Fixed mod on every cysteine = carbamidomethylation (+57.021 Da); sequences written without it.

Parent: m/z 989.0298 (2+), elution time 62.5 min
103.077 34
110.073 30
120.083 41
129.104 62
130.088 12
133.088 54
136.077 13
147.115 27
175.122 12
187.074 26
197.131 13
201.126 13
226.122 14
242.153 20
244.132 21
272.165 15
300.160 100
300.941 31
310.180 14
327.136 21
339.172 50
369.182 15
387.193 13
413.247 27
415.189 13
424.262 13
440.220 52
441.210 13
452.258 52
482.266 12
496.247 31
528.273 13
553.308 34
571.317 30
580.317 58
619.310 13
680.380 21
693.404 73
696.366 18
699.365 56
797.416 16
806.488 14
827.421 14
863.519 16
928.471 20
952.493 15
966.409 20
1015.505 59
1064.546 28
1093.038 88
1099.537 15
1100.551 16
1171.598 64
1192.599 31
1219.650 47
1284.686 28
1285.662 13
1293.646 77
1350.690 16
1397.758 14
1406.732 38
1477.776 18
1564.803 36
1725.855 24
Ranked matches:
#1 DALLSALTQN(-nh3)GITSIDAYK	0.65
#2 DALLSALTQ(-nh3)NGITSIDAYK	0.05
#3 another sequence or form	0.30
The peaks do not settle the modification site.
Identified fragments (first sequence): 300.160 = b3; 1293.646 = y12; 129.104 = y1-H2O; 440.220 = int(LTQN(-nh3)); 1406.732 = y13; 1564.803 = y15; 553.308 = b6-H2O; 496.247 = y4; 1192.599 = y11; 571.317 = b6; 1064.546 = y10; 147.115 = y1; 413.247 = b4; 187.074 = b2; 327.136 = int(TQN(-nh3)); 696.366 = y6; 1477.776 = y14; 797.416 = y7; 369.182 = int(N(-nh3)GIT); 272.165 = a3; 310.180 = y2; 136.077 = immonium Y; 387.193 = int(SIDA); 482.266 = b5-H2O; 130.088 = y1-NH3

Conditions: Conditions of this sample: material: bacterial cells; medium: meat simulation medium; time: exponential growth phase. Cleaved with trypsin. The measurements used Q Exactive HF-X as the mass spectrometer and HCD for fragmentation.